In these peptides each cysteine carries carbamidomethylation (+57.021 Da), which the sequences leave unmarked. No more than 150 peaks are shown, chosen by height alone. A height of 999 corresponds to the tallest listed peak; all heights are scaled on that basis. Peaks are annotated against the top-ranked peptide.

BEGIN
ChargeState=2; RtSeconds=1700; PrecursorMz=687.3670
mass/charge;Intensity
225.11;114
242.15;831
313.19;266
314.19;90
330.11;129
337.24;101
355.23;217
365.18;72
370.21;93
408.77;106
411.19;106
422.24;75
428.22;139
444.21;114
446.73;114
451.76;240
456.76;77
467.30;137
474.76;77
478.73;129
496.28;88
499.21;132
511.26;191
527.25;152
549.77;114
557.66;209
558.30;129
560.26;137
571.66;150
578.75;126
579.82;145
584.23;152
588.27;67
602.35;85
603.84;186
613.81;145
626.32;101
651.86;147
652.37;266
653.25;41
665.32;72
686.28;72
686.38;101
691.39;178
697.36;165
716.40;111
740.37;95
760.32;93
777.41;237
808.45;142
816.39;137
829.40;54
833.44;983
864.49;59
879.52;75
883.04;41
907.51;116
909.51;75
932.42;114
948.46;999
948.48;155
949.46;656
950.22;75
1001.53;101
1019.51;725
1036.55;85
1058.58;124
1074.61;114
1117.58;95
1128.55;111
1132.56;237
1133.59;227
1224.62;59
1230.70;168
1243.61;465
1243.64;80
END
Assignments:
ion	m/z
y6	602.35
y9	833.44
y10	948.46
y11	1019.51
y12	1132.56
b2	242.15
b3	355.23
b9	829.40
b12	1128.55
y9-NH3	816.39
y13-NH3	1243.61
internal QLA	313.19
internal QLA 13C	314.19
y10 13C	949.46
Leading candidate: IQLADGSSGIDAVK (99%)
Modifications: none | Formula: C58H100N16O22 | Bond coverage: 7 of 13 | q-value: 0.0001 | Species: Caulobacter vibrioides | Neutral mass: 1372.719 Da | Cleavage: one end was not made by the enzyme | Order not fixed by the main ion series: I1-Q2, G6-S8, I10-A12, V13-K14

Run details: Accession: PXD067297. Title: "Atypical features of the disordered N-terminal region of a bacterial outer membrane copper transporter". Sample from Caulobacter vibrioides NA1000. Sample conditions: strain: NA1000; medium: PYE. For digestion, trypsin was used. The peptides were measured on timsTOF Pro.